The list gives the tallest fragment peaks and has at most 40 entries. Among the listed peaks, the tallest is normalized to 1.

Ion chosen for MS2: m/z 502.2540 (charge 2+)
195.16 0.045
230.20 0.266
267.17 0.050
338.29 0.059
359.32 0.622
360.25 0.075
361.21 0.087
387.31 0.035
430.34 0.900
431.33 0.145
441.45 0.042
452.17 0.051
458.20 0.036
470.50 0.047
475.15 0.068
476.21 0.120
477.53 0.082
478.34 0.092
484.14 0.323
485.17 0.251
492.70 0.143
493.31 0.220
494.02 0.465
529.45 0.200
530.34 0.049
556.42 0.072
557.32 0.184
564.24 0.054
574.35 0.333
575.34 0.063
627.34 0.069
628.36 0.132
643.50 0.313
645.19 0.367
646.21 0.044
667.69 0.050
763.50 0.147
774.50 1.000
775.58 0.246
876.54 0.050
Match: TQMNVAPSR
Probability: 99%
Elemental formula: C40H70N14O14S
Precursor mass error: +1.8 ppm
Bond coverage: 5 of 8
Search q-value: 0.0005
Protein: Valine--tRNA ligase (valS, A0A1M5ZU27)
Measured neutral mass: 1002.493 Da
Stretches of unproven order: T1-Q2, P7-R9
Ion assignments:
mz,ion
230.20,b2
359.32,y3
360.25,y3 isotope
361.21,b3
430.34,y4
431.33,y4 isotope
458.20,b4-NH3
475.15,b4
493.31,precursor-H2O^2+
529.45,y5
530.34,y5 isotope
556.42,b5-H2O
557.32,b5-NH3
574.35,b5
575.34,b5 isotope
627.34,b6-H2O
628.36,b6-NH3
643.50,y6
774.50,y7
775.58,y7 isotope

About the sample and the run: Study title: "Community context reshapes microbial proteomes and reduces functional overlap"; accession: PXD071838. Protein digestion was performed with trypsin. Fragmentation used: CID. Fragment masses are of low resolution, good to about 0.5 m/z.